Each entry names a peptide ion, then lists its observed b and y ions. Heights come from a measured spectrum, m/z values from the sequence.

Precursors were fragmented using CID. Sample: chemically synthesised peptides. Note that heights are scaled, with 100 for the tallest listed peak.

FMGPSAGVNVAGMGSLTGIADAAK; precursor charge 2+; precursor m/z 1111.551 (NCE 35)
404.214(8) y4+
475.251(12) y5+
520.222(1) b5+
588.335(4) y6+
591.260(8) b6+
645.357(15) y7+
648.281(2) b7+
681.358(1) y15++
746.404(20) y8+
747.349(17) b8+
816.425(1) y18++
851.943(2) y19++
859.488(8) y9+
861.392(4) b9+
943.986(38) y21++
946.520(17) y10+
960.461(28) b10+
972.496(100) y22++
1003.542(60) y11+
1031.498(29) b11+
1038.017(4) y23++
1088.519(8) b12+
1134.582(15) y12+
1191.604(80) y13+
1219.560(15) b13+
1262.641(90) y14+
1276.581(3) b14+
1361.709(22) y15+
1363.613(4) b15+
1475.752(57) y16+
1476.697(43) b16+
1574.821(10) y17+
1577.745(7) b17+
1631.842(42) y18+
1634.766(2) b18+
1702.879(9) y19+
1747.851(16) b19+
1789.911(2) y20+
1818.888(5) b20+
1933.915(7) b21+

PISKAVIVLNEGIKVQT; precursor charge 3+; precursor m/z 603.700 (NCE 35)
404.768(13) b8++
444.743(9) y8++
461.310(17) b9++
475.287(17) y4+
501.285(9) y9++
518.332(17) b10++
582.853(30) b11++
588.372(9) y5+
596.377(13) b6+
611.364(13) b12++
645.393(43) y6+
667.906(22) b13++
709.461(13) b7+
731.953(17) b14++
756.461(70) y14++
774.436(17) y7+
781.487(48) b15++
799.977(9) y15++
808.529(17) b8+
845.517(100) b16++
888.479(13) y8+
921.613(17) b9+

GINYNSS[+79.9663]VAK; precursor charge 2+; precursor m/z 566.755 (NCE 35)
171.113(6) b2+
218.150(6) y2+
285.156(15) b3+
286.128(1) y5++
317.218(3) y3+
424.681(2) y7++
448.219(13) b4+
481.703(100) y8++
484.217(8) y4+
538.245(9) y9++
571.249(1) y5+
649.294(3) b6+
685.292(31) y6+
816.292(1) b7+
848.355(29) y7+
915.361(1) b8+
962.398(53) y8+
986.398(4) b9+

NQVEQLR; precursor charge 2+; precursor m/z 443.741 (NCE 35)
175.119(5) y1+
243.109(47) b2+
288.203(7) y2+
342.177(26) b3+
386.719(11) y6++
416.262(17) y3+
471.220(4) b4+
545.304(52) y4+
599.278(2) b5+
644.373(100) y5+
712.362(3) b6+
772.431(1) y6+

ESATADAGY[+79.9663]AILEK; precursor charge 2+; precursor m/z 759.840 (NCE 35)
217.082(1) b2+
276.155(13) y2+
288.119(9) b3+
389.239(32) y3+
437.210(4) y7++
460.204(13) b5+
472.728(18) y8++
502.324(16) y4+
530.242(13) y9++
573.361(28) y5+
575.231(16) b6+
616.284(25) y11++
646.268(28) b7+
651.802(36) y12++
695.319(24) y13++
703.289(21) b8+
816.390(22) y6+
873.412(93) y7+
944.449(60) y8+
946.319(6) b9+
1017.356(10) b10+
1059.476(100) y9+
1130.513(53) y10+
1231.561(18) y11+
1243.524(9) b12+
1302.598(4) y12+
1372.567(10) b13+

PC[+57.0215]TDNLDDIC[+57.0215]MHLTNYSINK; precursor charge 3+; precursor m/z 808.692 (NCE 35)
258.091(8) b2+
261.156(5) y2+
359.138(4) b3+
374.240(2) y3+
461.272(7) y4+
474.165(16) b4+
476.759(1) y8++
545.288(8) y9++
588.208(4) b5+
610.808(5) y10++
624.335(5) y5+
690.824(13) y11++
701.292(7) b6+
736.784(13) b12++
738.378(13) y6+
747.366(48) y12++
793.326(14) b13++
816.319(6) b7+
839.426(28) y7+
843.850(4) b14++
862.393(24) y14++
900.871(4) b15++
918.935(13) y15++
931.346(18) b8+
952.510(23) y8+
975.956(41) y16++
982.403(6) b16++
1025.919(6) b17++
1033.469(23) y17++
1044.430(4) b9+
1082.461(4) b18++
1083.993(100) y18++
1089.569(19) y9+
1139.482(8) b19++
1164.009(21) y19++
1204.461(2) b10+
1220.609(6) y10+
1335.501(3) b11+
1380.640(5) y11+

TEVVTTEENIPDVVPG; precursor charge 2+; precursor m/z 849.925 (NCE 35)
272.160(4) y3+
429.234(2) b4+
486.256(2) y5+
530.282(3) b5+
583.309(62) y6+
631.330(2) b6+
696.393(7) y7+
760.372(9) b7+
810.436(7) y8+
889.415(3) b8+
939.478(9) y9+
1003.458(7) b9+
1068.521(4) y10+
1116.542(93) b10+
1169.568(2) y11+
1270.616(4) y12+
1328.622(2) b12+
1369.685(1) y13+
1427.690(16) b13+
1526.758(100) b14+

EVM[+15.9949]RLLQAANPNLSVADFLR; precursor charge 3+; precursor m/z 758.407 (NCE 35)
229.118(4) b2+
288.203(4) y2+
323.173(1) b5++
376.154(2) b3+
404.222(1) y7++
435.271(8) y3+
443.744(2) b7++
460.764(5) y8++
479.263(19) b8++
514.781(31) b9++
517.785(2) y9++
532.255(2) b4+
550.298(24) y4+
566.311(85) y10++
571.803(41) b10++
620.329(11) b11++
621.336(38) y5+
623.333(29) y11++
645.339(16) b5+
677.351(62) b12++
694.370(36) y13++
720.404(46) y6+
733.893(100) b13++
777.409(8) b14++
807.436(48) y7+
814.941(6) y15++
826.943(16) b15++
862.462(18) b16++
871.483(4) y16++
886.482(18) b7+
919.975(14) b17++
920.520(19) y8+
949.534(2) y17++
957.519(15) b8+
993.509(5) b18++
1023.052(5) y18++
1028.556(32) b9+
1034.563(9) y9+
1050.051(25) b19++
1072.586(4) y19++
1131.616(73) y10+
1142.599(48) b10+
1239.651(1) b11+
1245.659(20) y11+
1316.696(2) y12+

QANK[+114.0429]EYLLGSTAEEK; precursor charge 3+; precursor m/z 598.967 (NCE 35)
276.155(3) y2+
314.146(2) b3+
343.167(1) b5++
405.198(4) y3+
417.714(11) y8++
424.698(2) b6++
474.256(3) y9++
476.235(8) y4+
481.241(18) b7++
537.783(46) b8++
555.787(4) y10++
556.284(3) b4+
566.293(17) b9++
577.283(9) y5+
609.809(2) b10++
660.333(4) b11++
664.315(18) y6+
685.326(7) b5+
695.852(5) b12++
721.336(100) y7+
760.373(8) b13++
798.399(5) y13++
824.894(4) b14++
834.420(25) y8+
848.390(3) b6+
947.504(3) y9+
961.474(7) b7+

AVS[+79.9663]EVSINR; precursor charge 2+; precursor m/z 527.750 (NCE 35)
171.113(8) b2+
175.119(5) y1+
289.162(30) y2+
294.677(4) y5++
338.111(8) b3+
402.246(24) y3+
442.697(12) y7++
467.154(11) b4+
489.278(100) y4+
492.232(8) y8++
566.222(24) b5+
588.346(33) y5+
653.254(5) b6+
717.389(10) y6+
766.338(3) b7+
880.381(3) b8+
884.387(37) y7+

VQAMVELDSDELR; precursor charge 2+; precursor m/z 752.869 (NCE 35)
228.134(9) b2+
288.203(4) y2+
299.171(18) b3+
417.246(4) y3+
430.212(12) b4+
529.280(16) b5+
532.273(9) y4+
619.305(21) y5+
639.306(4) y11++
658.323(13) b6+
703.335(7) y12++
734.332(37) y6+
771.407(12) b7+
847.416(43) y7+
886.434(11) b8+
973.466(4) b9+
976.458(100) y8+
1075.527(55) y9+
1088.493(4) b10+
1206.567(24) y10+
1217.535(3) b11+
1277.604(63) y11+
1330.620(4) b12+